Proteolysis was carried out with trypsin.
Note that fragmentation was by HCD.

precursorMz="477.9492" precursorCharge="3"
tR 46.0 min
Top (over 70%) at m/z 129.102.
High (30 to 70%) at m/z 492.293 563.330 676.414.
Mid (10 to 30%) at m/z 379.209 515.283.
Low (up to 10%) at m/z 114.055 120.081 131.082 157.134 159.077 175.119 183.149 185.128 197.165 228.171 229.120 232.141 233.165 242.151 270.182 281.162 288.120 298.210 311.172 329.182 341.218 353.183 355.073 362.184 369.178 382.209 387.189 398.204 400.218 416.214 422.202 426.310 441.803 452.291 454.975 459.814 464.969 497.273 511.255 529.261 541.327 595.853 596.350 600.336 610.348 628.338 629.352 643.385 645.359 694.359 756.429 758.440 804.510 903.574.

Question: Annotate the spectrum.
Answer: {"y5": 563.330, "y6": 676.414, "y4": 492.293, "y3": 379.209, "b6": 628.338, "b5": 529.261, "internal VK": 228.171, "internal SAE": 288.120, "internal SAEV": 387.189, "b3-H2O": 311.172, "internal LA": 185.128, "b7": 756.429, "internal KSAE": 416.214, "y7": 804.510, "internal LA-CO": 157.134, "y1": 175.119, "internal SA": 159.077, "y2": 232.141, "y3-NH3": 362.184, "b5-H2O": 511.255, "immonium F": 120.081, "b2": 242.151, "internal KLAI": 426.310, "b1": 114.055, "y11²⁺": 595.853, "y8²⁺": 452.291, "a6": 600.336, "b3": 329.182, "internal SA-CO": 131.082, "b4": 400.218, "b4-H2O": 382.209, "y8": 903.574, "internal LAI": 298.210, "internal EV": 229.120}

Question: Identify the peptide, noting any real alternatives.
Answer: (+42.01)-AKSAEVKLAIFGR, 0.99

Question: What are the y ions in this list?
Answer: y1, y2, y3, y4, y5, y6, y7, y8 and y11.

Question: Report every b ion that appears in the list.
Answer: b1, b2, b3, b4, b5, b6 and b7.